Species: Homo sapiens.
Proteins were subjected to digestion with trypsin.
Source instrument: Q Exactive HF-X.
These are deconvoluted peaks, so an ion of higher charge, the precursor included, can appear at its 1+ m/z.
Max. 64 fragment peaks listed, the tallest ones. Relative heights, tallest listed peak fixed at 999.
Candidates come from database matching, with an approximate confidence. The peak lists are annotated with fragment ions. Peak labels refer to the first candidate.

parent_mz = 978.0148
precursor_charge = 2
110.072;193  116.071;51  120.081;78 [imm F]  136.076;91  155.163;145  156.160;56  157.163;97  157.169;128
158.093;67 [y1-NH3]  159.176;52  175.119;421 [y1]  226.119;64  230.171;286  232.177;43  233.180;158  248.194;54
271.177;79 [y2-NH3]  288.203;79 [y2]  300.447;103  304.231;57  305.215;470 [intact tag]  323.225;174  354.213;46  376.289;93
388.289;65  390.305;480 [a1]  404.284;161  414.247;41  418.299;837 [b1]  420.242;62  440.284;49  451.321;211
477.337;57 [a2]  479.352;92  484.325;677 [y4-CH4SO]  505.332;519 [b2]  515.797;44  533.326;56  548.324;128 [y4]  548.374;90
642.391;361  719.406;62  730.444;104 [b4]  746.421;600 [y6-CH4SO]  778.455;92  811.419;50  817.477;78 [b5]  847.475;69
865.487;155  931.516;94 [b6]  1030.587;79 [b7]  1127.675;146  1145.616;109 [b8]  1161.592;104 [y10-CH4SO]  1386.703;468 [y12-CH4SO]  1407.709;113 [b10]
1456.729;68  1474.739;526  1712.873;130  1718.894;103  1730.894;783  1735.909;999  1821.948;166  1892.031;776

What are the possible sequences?
[TMTpro]-ISPQSNVDFDLM[Oxidation]LR
Estimated probability: 0.99

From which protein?
Methyltransferase-like 26 (METTL26, Q96S19), residues 148 to 161.